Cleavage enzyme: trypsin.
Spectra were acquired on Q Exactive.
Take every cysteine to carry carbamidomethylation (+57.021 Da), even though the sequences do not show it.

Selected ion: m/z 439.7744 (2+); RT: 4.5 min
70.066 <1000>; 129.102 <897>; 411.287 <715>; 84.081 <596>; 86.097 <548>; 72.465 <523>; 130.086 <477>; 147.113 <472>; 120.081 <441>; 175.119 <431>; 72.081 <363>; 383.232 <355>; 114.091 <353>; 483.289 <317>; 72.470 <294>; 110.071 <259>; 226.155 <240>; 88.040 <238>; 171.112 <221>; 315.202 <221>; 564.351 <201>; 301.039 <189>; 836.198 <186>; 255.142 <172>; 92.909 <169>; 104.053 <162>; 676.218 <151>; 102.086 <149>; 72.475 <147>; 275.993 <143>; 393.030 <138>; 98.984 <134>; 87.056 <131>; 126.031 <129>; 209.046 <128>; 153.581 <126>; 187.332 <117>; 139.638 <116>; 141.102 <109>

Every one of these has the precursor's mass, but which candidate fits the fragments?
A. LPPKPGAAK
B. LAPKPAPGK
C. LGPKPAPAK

LGPKPAPAK, choice C. Matched b and y ions by option: 2 for A, 2 for B and 6 for C.

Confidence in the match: 0.99
Fragment annotation: immonium P = 70.066; immonium K-NH3 = 84.081; immonium L/I = 86.097; y1-H2O = 129.102; y1-NH3 = 130.086; y1 = 147.113; b2 = 171.112; y3 = 315.202; y8^2 = 383.232; y5 = 483.289; b6 = 564.351